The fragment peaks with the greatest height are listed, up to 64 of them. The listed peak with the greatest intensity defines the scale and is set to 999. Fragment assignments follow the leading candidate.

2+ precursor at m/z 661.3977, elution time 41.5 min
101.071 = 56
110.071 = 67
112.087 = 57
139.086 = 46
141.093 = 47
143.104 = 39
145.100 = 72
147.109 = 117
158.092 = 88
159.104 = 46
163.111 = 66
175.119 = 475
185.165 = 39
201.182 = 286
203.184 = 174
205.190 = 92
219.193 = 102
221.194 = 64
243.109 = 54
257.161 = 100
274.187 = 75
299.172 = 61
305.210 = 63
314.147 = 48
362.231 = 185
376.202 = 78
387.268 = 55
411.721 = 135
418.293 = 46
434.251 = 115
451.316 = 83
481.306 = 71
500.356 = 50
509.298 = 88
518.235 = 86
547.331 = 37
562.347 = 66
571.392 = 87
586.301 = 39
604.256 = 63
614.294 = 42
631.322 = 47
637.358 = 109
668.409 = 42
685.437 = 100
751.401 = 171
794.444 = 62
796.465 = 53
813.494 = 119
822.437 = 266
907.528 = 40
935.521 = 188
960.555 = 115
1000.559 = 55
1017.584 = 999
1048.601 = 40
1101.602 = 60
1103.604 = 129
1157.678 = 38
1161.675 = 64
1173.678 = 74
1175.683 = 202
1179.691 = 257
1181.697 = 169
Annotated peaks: [(175.119, "y1"), (274.187, "y2"), (387.268, "y3"), (500.356, "y4"), (571.392, "y5"), (685.437, "y6"), (813.494, "y7"), (960.555, "y8"), (362.231, "b1"), (509.298, "b2"), (637.358, "b3"), (751.401, "b4"), (822.437, "b5"), (935.521, "b6"), (1048.601, "b7"), (158.092, "y1-NH3"), (257.161, "y2-NH3"), (668.409, "y6-NH3"), (796.465, "y7-NH3"), (481.306, "a2"), (794.444, "a5"), (907.528, "a6"), (299.172, "int(NAL)"), (101.071, "imm Q"), (112.087, "imm R-NH3"), (305.210, "whole tag")]
Assignment: [+304.2054]-GFQNALIVR - 99%
Mods: an iTRAQ 8-plex tag on the N-terminus | Elemental formula: C53[13C]7H100N17[15N]O15 | Calculated monoisotopic mass: 1320.7821 Da | Explained intensity: 40% | Bonds covered: 8 of 8 | Precursor neutral mass: 1320.781 Da | Cleavage: one end was not made by the enzyme | Order not fixed by the main ion series: none

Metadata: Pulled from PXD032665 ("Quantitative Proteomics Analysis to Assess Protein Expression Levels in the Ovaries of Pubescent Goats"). organism=Capra hircus. Conditions of this sample: strain: Anhui white goat; material: ovary; itraq mix: prepubertal and pubertal ovaries. The proteins had been digested by trypsin. The spectra were recorded on Q Exactive HF.